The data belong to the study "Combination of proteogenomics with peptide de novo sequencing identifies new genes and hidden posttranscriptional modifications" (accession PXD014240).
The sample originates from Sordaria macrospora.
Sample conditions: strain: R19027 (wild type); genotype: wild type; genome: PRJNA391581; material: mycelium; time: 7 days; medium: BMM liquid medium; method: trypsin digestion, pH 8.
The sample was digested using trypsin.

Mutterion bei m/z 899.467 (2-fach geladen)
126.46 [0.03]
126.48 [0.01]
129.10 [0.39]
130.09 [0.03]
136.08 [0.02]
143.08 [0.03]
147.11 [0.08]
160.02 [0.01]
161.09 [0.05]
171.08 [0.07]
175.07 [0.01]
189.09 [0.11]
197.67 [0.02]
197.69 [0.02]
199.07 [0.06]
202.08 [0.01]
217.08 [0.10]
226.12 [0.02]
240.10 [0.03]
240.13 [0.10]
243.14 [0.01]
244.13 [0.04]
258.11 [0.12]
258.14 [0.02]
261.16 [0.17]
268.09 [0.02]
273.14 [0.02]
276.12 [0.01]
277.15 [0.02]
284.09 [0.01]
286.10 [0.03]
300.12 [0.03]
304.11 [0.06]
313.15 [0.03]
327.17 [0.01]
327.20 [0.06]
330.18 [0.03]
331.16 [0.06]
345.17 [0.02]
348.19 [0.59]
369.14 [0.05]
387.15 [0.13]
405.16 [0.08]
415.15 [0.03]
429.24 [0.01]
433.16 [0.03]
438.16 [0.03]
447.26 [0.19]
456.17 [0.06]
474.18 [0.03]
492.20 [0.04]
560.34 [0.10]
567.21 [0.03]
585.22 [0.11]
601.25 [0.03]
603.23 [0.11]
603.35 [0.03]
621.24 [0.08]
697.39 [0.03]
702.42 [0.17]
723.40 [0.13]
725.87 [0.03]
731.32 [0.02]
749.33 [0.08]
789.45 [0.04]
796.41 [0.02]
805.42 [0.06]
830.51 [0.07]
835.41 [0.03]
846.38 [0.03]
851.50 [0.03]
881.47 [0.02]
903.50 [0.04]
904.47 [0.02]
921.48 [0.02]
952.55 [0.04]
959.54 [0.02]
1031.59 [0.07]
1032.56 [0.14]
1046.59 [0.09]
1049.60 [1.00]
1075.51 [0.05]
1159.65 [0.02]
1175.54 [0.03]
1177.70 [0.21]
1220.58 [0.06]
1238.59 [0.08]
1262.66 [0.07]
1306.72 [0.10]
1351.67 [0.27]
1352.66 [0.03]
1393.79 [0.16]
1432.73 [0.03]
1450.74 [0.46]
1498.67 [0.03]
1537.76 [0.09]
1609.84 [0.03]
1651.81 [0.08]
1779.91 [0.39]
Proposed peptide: STSESEKPTKYLVSNK [99%]
Monoisotopic mass: 1796.9156 Da
Share of listed intensity explained: 81%
Backbone bonds with an ion: 14 of 15
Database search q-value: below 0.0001
Source protein: Probable Xaa-Pro aminopeptidase P (SMACR_08089, A0A8S8ZKU6)
Position in protein: 343-358
Measured neutral mass: 1796.919 Da
Order not fixed by the main ion series: S1-T2
Explained peaks:
- 147.11: y_1
- 261.16: y_2
- 348.19: y_3
- 447.26: y_4
- 560.34: y_5
- 723.40: y_6
- 851.50: y_7
- 952.55: y_8
- 1049.60: y_9
- 1177.70: y_10
- 1306.72: y_11
- 1393.79: y_12
- 697.39: y_12^2
- 1609.84: y_14
- 805.42: y_14^2
- 189.09: b_2
- 276.12: b_3
- 405.16: b_4
- 492.20: b_5
- 621.24: b_6
- 749.33: b_7
- 846.38: b_8
- 1075.51: b_10
- 1238.59: b_11
- 1351.67: b_12
- 1450.74: b_13
- 725.87: b_13^2
- 1537.76: b_14
- 1651.81: b_15
- 129.10: y_1-18
- 130.09: y_1-17
- 243.14: y_2-18
- 244.13: y_2-17
- 330.18: y_3-18
- 331.16: y_3-17
- 429.24: y_4-18
- 1031.59: y_9-18
- 1032.56: y_9-17
- 796.41: y_14-18^2
- 171.08: b_2-18
- 258.11: b_3-18
- 387.15: b_4-18
- 474.18: b_5-18
- 603.23: b_6-18
- 731.32: b_7-18
- 1220.58: b_11-18
- 1432.73: b_13-18
- 161.09: a_2
- 199.07: SE-18 internal
- 202.08: SN internal
- 217.08: SE internal
- 240.13: EK-18 internal
- 258.14: EK internal
- 277.15: YL internal
- 286.10: SES-18 internal
- 304.11: SES internal
- 327.17: SEK-18 internal
- 327.20: KPT internal
- 345.17: SEK internal
- 433.16: SESE internal
- 603.35: PTKYL internal
- 702.42: PTKYLV internal
- 136.08: Imm-Y